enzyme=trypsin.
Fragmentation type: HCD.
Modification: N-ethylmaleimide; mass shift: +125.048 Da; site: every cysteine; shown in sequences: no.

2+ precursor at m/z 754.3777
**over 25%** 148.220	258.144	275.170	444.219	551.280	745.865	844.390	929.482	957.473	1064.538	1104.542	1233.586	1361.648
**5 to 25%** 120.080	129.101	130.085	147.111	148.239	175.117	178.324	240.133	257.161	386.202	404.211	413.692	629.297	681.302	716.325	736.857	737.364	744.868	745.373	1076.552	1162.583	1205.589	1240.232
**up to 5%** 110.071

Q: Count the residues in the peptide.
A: 13 residues in total.

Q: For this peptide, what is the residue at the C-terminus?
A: Lysine, i.e. K.

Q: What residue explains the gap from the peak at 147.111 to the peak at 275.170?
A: A residue mass of 128.059, that of glutamine (Q), matches the observed gap of 128.059.

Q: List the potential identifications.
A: ARTDGQSQIFEQK (confidence 99%)

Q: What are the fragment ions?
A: 147.111 -> y1; 275.170 -> y2; 404.211 -> y3; 551.280 -> y4; 1064.538 -> y9; 444.219 -> b4; 629.297 -> b6; 716.325 -> b7; 844.390 -> b8; 957.473 -> b9; 1104.542 -> b10; 1233.586 -> b11; 1361.648 -> b12; 129.101 -> y1-H2O; 130.085 -> y1-NH3; 257.161 -> y2-H2O; 258.144 -> y2-NH3; 386.202 -> y3-H2O; 413.692 -> b8-H2O++; 929.482 -> a9; 1076.552 -> a10; 1205.589 -> a11; 745.373 -> precursor-H2O++; 745.865 -> precursor-NH3++; 120.080 -> immonium F

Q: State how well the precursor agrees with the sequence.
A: A theoretical m/z of 754.3786 puts the error at -1.2 ppm.

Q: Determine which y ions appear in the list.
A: y1, y2, y3, y4 and y9.

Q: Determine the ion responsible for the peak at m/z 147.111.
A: m/z 147.111 is labelled y1, which refers to the last residue (K), charge 1+.

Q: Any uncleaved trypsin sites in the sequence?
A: Total missed: 1 (after R2).